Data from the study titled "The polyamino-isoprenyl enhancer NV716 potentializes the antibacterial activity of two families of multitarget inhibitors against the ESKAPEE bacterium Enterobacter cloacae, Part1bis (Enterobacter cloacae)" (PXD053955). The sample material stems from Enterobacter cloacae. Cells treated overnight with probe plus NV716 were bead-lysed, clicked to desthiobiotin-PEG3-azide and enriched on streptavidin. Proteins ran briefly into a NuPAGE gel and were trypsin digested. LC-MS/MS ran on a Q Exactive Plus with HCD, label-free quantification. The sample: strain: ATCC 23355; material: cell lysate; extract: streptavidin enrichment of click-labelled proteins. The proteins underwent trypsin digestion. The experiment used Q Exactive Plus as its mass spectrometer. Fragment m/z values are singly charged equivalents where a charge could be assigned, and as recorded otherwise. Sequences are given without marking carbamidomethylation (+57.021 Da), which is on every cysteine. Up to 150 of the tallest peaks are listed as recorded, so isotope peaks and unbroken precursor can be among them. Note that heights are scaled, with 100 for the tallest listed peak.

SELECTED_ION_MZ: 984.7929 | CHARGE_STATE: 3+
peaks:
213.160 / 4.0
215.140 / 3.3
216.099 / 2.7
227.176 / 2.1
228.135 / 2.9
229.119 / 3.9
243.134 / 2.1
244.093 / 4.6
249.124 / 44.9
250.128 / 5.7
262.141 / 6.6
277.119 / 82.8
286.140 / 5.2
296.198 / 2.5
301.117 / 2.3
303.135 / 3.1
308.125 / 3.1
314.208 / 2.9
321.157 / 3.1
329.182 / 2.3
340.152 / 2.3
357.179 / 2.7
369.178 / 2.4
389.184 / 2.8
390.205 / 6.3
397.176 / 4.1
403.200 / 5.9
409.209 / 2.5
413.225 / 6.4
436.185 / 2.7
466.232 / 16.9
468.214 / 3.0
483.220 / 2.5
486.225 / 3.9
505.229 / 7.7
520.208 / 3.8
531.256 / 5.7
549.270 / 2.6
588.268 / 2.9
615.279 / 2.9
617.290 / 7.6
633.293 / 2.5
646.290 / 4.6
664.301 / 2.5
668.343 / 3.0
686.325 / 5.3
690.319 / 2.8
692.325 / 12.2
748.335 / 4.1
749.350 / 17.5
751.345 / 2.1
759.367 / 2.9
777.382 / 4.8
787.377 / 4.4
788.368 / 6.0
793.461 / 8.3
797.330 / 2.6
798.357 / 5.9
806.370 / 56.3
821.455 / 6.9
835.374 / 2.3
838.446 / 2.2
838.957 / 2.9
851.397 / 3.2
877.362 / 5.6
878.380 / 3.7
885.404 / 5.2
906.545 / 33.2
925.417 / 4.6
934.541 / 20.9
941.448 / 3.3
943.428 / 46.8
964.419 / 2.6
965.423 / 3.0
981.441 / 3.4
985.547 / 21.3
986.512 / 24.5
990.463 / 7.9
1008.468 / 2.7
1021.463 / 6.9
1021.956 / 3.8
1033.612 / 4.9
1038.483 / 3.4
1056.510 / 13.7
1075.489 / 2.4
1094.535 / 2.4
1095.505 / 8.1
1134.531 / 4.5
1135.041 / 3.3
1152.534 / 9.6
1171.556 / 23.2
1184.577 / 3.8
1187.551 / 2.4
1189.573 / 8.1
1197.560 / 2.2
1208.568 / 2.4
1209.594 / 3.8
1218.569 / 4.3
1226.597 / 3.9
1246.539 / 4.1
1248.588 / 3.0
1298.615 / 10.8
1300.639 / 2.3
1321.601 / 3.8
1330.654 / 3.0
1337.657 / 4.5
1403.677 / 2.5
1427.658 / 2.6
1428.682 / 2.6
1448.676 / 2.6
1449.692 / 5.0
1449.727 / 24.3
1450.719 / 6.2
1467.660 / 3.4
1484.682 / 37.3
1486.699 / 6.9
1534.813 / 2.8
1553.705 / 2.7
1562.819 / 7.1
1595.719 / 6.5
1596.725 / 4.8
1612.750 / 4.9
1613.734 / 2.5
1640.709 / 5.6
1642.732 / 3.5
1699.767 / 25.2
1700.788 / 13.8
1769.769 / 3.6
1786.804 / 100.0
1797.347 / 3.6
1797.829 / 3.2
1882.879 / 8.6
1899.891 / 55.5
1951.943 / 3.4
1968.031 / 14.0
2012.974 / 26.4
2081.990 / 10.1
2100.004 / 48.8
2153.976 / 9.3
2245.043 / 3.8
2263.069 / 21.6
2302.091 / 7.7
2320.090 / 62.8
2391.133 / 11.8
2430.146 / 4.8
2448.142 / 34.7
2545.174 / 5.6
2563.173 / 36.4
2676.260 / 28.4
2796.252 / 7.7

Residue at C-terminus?
Lysine [K].

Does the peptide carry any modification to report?
Negative.

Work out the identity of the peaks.
  215.140 int EL-CO
  216.099 int SQ
  227.176 int LL
  229.119 int LD
  243.134 int EL
  244.093 int EN
  249.124 a2
  250.128 a2+i
  262.141 y2
  277.119 b2
  286.140 int LDG
  296.198 int SLL-H2O
  301.117 int GEN
  308.125 int GYS
  314.208 int SLL
  357.179 int LDGA
  390.205 b3
  409.209 y3
  466.232 y4
  505.229 b4
  615.279 b6-H2O
  633.293 b6
  692.325 y6
  749.350 y7
  798.357 y15-NH3(2+)
  806.370 y8
  925.417 y9-H2O
  941.448 y18-H2O(2+)
  943.428 y9
  1056.510 y10
  1184.577 y11
  1187.551 y23-NH3(2+)
  1298.615 y12
  1427.658 y13
  1467.660 y14-NH3
  1484.682 y14
  1595.719 y15-NH3
  1596.725 y15-NH3+i
  1612.750 y15
  1699.767 y16
  1769.769 y17-NH3
  1786.804 y17
  1899.891 y18
  2012.974 y19
  2081.990 y20-H2O
  2100.004 y20
  2245.043 y21-H2O
  2263.069 y21
  2302.091 y22-H2O
  2320.090 y22
  2391.133 y23
  2430.146 y24-H2O
  2448.142 y24
  2545.174 y25-H2O
  2563.173 y25
  2676.260 y26

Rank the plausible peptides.
FELDGAGYSLLSSQGENQLHGGPEGFDK 99%